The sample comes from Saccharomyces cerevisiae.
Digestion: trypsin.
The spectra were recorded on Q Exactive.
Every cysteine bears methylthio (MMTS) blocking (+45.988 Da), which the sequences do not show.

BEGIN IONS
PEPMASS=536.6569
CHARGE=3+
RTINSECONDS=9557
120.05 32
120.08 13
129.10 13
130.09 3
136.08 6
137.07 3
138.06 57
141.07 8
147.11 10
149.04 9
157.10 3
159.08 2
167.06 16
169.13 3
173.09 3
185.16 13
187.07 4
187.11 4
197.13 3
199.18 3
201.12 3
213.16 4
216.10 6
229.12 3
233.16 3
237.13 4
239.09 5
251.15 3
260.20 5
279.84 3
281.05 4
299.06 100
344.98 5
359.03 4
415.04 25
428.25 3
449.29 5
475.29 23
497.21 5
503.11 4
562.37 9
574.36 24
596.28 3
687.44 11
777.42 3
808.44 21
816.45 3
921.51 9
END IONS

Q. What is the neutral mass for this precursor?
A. Multiplying (m/z − 1.00728) by 3 gives a neutral mass of 1606.949 Da.

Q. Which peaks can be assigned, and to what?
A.
mz,ion
574.36,y5
475.29,y4
808.44,b7
185.16,a2
129.10,y1-H2O
687.44,y6
147.11,y1
921.51,b8
562.37,b5
449.29,b4
260.20,y2
497.21,HLMD internal
213.16,b2
130.09,y1-NH3
428.25,LVSQ internal

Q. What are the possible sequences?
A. VLVHLMDILVSQIK (prob. 99%)

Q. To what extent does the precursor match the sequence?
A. Error in ppm: +0.5 (calculated m/z 536.6566).